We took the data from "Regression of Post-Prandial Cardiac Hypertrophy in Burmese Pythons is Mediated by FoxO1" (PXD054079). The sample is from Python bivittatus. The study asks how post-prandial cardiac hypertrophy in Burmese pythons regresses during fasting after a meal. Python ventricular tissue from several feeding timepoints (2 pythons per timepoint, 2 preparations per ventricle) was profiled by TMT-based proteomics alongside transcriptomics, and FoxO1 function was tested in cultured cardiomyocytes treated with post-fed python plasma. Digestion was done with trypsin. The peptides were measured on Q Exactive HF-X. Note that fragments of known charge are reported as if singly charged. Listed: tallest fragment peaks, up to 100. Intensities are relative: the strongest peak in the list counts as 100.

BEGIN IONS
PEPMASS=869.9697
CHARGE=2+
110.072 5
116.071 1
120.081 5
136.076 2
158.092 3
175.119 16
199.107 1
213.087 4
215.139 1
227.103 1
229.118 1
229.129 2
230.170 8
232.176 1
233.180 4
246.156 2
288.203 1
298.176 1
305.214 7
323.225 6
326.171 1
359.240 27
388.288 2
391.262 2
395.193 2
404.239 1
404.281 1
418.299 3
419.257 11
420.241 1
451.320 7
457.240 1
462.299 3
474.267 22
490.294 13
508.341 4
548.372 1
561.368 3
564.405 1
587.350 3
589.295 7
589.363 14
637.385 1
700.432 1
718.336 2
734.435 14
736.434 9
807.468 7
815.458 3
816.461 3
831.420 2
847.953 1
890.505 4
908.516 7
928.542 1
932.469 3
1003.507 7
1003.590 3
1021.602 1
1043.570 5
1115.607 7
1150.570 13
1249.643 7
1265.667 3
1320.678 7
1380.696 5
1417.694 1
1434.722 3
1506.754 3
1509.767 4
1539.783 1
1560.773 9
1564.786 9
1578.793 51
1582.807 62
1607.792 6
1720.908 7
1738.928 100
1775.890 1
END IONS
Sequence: [TMTpro]-NAVFATLEDDLAR 0.99
Theoretical neutral mass: 1737.9222 Da
Explained intensity: 55%
Cleavages seen: 12 of 12
Protein: Microtubule-actin cross-linking factor 1 isoform X1 (MACF1, A0A9F2QZF6)
Organism: Python bivittatus
Order not shown by the fragments: none
Assignments: Imm-F 120.081, y1-NH3 158.092, y1 175.119, y2-NH3 229.129, y2 246.156, cleaved tag 305.214, y3 359.240, a1 391.262, b1 419.257, y4-NH3 457.240, a2 462.299, y4 474.267, b2 490.294, a3 561.368, y5 589.295, b3 589.363, y6 718.336, b4 736.434, b5 807.468, y7 831.420, b6-H2O 890.505, b6 908.516, y8 932.469, y9 1003.507, b7-H2O 1003.590, b7 1021.602, y10 1150.570, y11 1249.643, b9 1265.667, y12 1320.678, b10 1380.696, precursor 1738.928